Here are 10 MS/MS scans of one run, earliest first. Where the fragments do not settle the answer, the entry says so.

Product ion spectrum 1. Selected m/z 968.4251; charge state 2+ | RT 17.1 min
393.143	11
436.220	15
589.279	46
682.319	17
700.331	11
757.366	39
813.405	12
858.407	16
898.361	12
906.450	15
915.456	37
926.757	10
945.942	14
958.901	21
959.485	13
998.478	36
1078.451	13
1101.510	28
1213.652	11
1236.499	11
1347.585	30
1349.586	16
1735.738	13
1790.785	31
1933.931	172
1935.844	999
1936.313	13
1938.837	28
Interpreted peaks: y6 at 700.331, y8 at 858.407, y14 at 1735.738, b8 at 1078.451, b10 at 1236.499, p at 1935.844
Proposed peptide: LSC(+57.02)SYSH(+57.02)WSAPAPQC(+57.02)K
Reliability: speculative, 15%
Other candidates: (+57.02)-LSC(+57.02)SYSHWSAPAPQC(+57.02)K [speculative, 15%]

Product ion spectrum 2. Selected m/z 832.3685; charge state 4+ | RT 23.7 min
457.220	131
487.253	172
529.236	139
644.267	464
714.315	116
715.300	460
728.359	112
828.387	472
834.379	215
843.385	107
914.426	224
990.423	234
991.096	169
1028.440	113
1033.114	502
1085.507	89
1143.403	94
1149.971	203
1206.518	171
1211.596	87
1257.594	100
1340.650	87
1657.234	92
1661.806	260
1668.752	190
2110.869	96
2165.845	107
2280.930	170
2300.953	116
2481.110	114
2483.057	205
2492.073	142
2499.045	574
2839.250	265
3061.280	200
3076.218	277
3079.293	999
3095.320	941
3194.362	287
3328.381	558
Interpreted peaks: y5 at 644.267, y6 at 715.300, y7 at 828.387, y10 at 1085.507, y12 at 1257.594, y15++ at 834.379, y24 at 2839.250, b19++ at 1149.971, b20++ at 1206.518, b21 at 2499.045, y4-H2O at 529.236, y26-NH3 at 3079.293, b9-NH3 at 1143.403, b19-H2O at 2280.930
Proposed peptide: MVQEQC(+57.02)C(+57.02)HSQLEELHC(+57.02)ATGISLAN(-17.03)EQDR
Reliability: speculative, 35%
Other candidates: none in contention

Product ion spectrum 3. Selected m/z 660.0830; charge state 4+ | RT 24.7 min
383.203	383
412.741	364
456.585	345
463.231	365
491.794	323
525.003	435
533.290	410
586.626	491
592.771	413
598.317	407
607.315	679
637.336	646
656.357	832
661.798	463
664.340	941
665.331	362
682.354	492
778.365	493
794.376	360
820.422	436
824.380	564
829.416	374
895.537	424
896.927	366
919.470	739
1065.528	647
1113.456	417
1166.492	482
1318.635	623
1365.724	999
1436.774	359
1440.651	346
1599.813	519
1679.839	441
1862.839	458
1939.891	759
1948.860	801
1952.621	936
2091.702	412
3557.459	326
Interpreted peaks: y8 at 919.470, y12 at 1365.724, y13 at 1436.774, b6 at 682.354, b7 at 829.416, b6-H2O at 664.340, b6-NH3 at 665.331, b10-NH3++ at 592.771
Proposed peptide: (+57.02)-QKPDGVFQEDAPVIHQEM(+15.99)IGGLR
Reliability: speculative, 35%
Other candidates: none in contention

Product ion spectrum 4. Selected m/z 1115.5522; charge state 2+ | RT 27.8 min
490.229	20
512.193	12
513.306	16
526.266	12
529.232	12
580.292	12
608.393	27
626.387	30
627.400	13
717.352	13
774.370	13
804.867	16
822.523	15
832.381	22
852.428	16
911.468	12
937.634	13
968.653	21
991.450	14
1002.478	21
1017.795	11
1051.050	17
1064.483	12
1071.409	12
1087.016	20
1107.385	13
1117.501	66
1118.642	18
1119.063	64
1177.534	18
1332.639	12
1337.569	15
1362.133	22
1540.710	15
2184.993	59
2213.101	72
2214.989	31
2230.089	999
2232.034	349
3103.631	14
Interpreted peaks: y6 at 717.352, y7 at 832.381, y11 at 1337.569, y18++ at 1002.478, b6 at 626.387, b8 at 822.523, y4-H2O at 529.232
Proposed peptide: ILLQGTPVAQM(+15.99)TEDAVDAE(+57.02)R
Reliability: speculative, 15%
Other candidates: ILLQGTPVAQM(+15.99)TEDAVD(+57.02)AER [speculative, 10%]; ILLQGTPVAQM(+15.99)TED(+57.02)AVDAER [speculative, 5%]

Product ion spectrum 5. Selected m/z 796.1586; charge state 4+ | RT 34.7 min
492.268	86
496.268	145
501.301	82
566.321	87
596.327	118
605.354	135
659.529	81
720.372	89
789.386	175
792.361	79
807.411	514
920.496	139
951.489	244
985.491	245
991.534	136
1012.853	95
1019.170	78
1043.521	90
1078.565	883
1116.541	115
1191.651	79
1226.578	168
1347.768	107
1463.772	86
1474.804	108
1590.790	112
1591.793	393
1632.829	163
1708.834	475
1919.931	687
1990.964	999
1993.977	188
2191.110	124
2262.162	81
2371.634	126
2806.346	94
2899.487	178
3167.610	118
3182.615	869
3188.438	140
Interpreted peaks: y4 at 492.268, y5 at 605.354, y6 at 720.372, y7 at 807.411, y8 at 920.496, y9 at 991.534, y9++ at 496.268, y10 at 1078.565, y11 at 1191.651, y11++ at 596.327, b16 at 1708.834, b18 at 1919.931, b19 at 1990.964, b20-H2O++ at 1043.521
Proposed peptide: (+57.02)-KVADALTNAVAHVDDMPNALSALSDLHAHK
Reliability: speculative, 25%
Other candidates: none in contention

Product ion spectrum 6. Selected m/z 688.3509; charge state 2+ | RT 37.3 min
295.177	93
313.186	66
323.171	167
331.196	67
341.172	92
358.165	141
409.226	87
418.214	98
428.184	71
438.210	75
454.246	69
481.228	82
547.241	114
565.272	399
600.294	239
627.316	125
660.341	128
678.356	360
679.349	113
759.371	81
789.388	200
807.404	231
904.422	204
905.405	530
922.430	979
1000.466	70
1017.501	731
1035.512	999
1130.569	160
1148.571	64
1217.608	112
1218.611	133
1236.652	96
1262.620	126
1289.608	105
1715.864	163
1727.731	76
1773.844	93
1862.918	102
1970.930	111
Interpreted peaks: nothing assigned
Proposed peptide: unidentified

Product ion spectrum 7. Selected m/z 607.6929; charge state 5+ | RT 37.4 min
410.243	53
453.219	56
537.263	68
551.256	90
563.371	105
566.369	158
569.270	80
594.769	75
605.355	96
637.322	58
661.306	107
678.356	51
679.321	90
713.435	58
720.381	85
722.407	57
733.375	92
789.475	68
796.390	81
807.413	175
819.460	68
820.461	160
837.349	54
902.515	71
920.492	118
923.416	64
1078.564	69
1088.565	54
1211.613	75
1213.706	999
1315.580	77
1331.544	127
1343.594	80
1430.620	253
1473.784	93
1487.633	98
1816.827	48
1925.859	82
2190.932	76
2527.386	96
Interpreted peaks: y5 at 605.355, y6 at 720.381, y7 at 807.413, y8 at 920.492, y10 at 1078.564, y14 at 1473.784, b11++ at 551.256, b13 at 1315.580, b14 at 1430.620
Proposed peptide: VADALTNAVAHVDDMPNALSALSDLHAHK and a calcium ion in place of two protons (+37.947 Da), position not fixed by the fragments
Reliability: tentative, 40%
Other candidates: none in contention

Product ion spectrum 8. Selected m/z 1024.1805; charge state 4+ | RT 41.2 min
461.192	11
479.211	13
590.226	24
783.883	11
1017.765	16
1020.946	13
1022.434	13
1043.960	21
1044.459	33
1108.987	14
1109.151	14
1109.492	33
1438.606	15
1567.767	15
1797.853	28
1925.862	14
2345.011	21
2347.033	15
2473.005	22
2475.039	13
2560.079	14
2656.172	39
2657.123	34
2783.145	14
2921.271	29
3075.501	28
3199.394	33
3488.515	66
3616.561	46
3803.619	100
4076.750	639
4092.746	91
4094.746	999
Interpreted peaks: y13++ at 783.883, y16 at 1797.853, y18++ at 1043.960, y20 at 2345.011, y25 at 2921.271, y30 at 3616.561, b10 at 1438.606, b4-NH3 at 590.226, y18++ 13C at 1044.459
Proposed peptide: QYWEYQFQHQP(+15.99)SQ(-17.03)EEC(+57.02)EGSSLSAVFEHFAMMQR
Reliability: speculative, 30%
Other candidates: none in contention

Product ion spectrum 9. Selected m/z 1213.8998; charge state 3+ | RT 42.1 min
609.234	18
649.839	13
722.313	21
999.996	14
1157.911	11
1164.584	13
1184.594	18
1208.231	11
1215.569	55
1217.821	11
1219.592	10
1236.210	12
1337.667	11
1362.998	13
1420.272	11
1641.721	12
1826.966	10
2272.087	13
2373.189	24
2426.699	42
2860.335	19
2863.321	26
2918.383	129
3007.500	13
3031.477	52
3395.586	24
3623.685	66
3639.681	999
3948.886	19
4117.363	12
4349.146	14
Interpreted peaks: y10 at 1184.594, y17++ at 999.996, y19 at 2272.087, y25 at 2918.383, y26 at 3031.477, b5 at 609.234, b6 at 722.313, b14 at 1641.721, p-NH3+++ at 1208.231, p at 3639.681
Proposed peptide: NEYAMIGNNM(+15.99)ITC(+57.02)IN(+0.98)GIWTELPMC(+57.02)VATHQLK
Reliability: tentative, 60%
Other candidates: none in contention

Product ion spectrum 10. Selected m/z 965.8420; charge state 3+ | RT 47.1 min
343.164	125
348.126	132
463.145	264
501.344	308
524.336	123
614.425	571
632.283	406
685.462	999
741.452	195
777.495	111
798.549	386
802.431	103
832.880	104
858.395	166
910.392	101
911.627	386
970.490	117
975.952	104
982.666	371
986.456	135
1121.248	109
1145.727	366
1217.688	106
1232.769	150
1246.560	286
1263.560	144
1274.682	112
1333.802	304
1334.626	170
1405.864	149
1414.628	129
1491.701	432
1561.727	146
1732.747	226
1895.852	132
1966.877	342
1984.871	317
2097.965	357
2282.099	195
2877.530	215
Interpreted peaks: y4 at 501.344, y5 at 614.425, y6 at 685.462, y7 at 798.549, y8 at 911.627, y9 at 982.666, y10 at 1145.727, y11 at 1232.769, y12 at 1333.802, y23++ at 1274.682, b3 at 463.145, b8 at 986.456, b10 at 1263.560, b10++ at 632.283, b12 at 1491.701, b17 at 1984.871, b18 at 2097.965, b20 at 2282.099, b10-NH3 at 1246.560, b15-H2O at 1732.747, b16-H2O at 1895.852, b17-H2O at 1966.877
Proposed peptide: W(+31.99)EDPGKQLYNVEATSYALLALLQLK
Reliability: good, 85%
Other candidates: none in contention
Calculated mass: 2894.5066 Da | Share of listed intensity explained: 75% | Cleavages seen: 14 of 24 | Order taken from the database: W1-E2, P4-L8, Y9-N10, V11-E12, L22-K25

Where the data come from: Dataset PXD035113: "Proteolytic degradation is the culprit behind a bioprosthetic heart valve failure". The material is from Homo sapiens. The digest was prepared with trypsin. MS instrument: maXis.